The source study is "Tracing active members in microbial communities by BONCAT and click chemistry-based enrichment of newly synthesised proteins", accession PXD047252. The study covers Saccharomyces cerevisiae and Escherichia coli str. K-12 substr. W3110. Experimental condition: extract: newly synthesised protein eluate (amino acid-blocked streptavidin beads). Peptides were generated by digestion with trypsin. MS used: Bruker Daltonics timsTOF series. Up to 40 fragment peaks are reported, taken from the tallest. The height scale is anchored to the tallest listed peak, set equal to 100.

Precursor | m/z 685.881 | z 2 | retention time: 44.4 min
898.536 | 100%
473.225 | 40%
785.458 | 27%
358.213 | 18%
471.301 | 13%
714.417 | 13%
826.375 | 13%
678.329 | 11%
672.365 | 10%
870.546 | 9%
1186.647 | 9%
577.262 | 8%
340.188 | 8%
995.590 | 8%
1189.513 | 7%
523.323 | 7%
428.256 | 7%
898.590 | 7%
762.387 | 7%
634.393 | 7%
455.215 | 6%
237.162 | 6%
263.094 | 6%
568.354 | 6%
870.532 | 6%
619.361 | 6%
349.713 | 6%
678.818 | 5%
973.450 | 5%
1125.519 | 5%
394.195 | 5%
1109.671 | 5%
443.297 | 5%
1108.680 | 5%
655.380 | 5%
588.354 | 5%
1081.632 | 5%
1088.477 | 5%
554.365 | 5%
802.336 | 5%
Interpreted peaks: 473.225 y4, 1186.647 y10, 428.256 b4, 672.365 b6 +PF, 785.458 b7 +L, 898.536 b8 +L, 995.590 b9 +P, 1108.680 b10 +I, 619.361 b11++ +E, 455.215 y4-H2O, 870.546 a8, 340.188 int(PIE), 358.213 int(PFL), 471.301 int(PFLL), 568.354 int(PFLLP)
First choice: AIDKPFLLPIED
Confidence: near certain
Molecular formula: C65H103N13O19
Cleavages seen: 8 of 11
Source protein: Elongation factor Tu (tufA, P0A6N3)
Residues: 206-217
Taxon: Escherichia coli
Neutral mass: 1369.747 Da
Cleavage: one end was not made by the enzyme